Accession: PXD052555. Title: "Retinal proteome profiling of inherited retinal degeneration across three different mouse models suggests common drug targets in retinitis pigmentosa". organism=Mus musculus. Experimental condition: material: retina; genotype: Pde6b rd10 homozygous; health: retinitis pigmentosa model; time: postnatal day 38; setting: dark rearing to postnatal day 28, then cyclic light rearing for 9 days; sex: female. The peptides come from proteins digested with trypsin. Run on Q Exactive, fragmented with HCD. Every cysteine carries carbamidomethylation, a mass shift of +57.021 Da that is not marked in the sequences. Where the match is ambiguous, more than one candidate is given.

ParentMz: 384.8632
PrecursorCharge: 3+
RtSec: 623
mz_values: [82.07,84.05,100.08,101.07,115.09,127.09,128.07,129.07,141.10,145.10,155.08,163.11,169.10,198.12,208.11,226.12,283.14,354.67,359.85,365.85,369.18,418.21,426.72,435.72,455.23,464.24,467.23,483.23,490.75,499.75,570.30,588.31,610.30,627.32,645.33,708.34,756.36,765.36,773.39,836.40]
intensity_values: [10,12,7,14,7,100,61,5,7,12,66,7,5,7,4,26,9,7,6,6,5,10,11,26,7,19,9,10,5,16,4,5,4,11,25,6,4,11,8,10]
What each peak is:
588.31,y5
645.33,y6 +G
773.39,y7 +Q
435.72,y8++ +P
464.24,y9++ +G
499.75,y10++ +A
365.85,y11+++ +P
155.08,b2 +GP
226.12,b3 +A
283.14,b4 +G
570.30,y5-H2O
627.32,y6-H2O
756.36,y7-NH3
426.72,y8-H2O++
455.23,y9-H2O++
490.75,y10-H2O++
208.11,b3-H2O
127.09,a2
198.12,a3
129.07,internal AG
141.10,internal PA-CO
169.10,internal PA
84.05,Imm-Q-NH3
101.07,Imm-Q
Putative peptide: GPAGPQGP[Oxidation]RGDK
Posterior probability: 50%
Also possible: -
Precursor neutral mass: 1151.568 Da